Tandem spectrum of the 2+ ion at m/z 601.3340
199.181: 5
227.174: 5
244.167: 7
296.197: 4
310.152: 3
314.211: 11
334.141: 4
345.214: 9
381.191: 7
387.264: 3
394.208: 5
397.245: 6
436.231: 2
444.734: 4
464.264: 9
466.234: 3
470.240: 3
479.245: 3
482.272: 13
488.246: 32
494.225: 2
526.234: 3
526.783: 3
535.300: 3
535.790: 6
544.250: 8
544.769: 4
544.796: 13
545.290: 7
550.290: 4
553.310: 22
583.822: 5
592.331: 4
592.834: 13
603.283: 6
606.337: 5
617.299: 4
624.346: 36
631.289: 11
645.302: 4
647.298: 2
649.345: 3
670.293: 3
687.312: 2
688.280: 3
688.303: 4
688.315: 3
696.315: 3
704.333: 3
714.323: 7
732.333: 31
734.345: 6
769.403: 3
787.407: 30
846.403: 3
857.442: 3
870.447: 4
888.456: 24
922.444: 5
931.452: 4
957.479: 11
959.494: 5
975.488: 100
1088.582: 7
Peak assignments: y2 244.167; y3 345.214; y4 482.272; y5 553.310; y6 624.346; y7 787.407; y7(2+) 394.208; y8 888.456; y8(2+) 444.734; y9 975.488; y9(2+) 488.246; y10 1088.582; y10(2+) 544.796; b2 227.174; b3 314.211; b6 649.345; b8 857.442; y4-H2O 464.264; y5-H2O 535.300; y6-H2O 606.337; y7-H2O 769.403; y8-H2O 870.447; y9-H2O 957.479; y9-H2O(2+) 479.245; y10-H2O(2+) 535.790; b3-H2O 296.197; b4-H2O 397.245; a2 199.181; precursor-H2O(2+) 592.331; int AHT 310.152; int AAHT 381.191
Best match: LISTYAAHTPK (confident)
Modified residues: none | Molecular formula: C55H88N14O16 | Calculated monoisotopic mass: 1200.6503 Da | Mass error: +2.6 ppm | Matched intensity: 70% | Backbone bonds with an ion: 9 of 10 | Precursor neutral mass: 1200.653 Da | Residues the ladder does not order: P10-K11

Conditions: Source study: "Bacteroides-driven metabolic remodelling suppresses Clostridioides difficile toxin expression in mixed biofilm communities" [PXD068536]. The biological material was derived from Phocaeicola dorei CL02T00C15. Sample conditions: strain: CL02T00C15; medium: SAB+ broth. The sample was digested using trypsin. The instrument in this experiment was timsTOF Pro.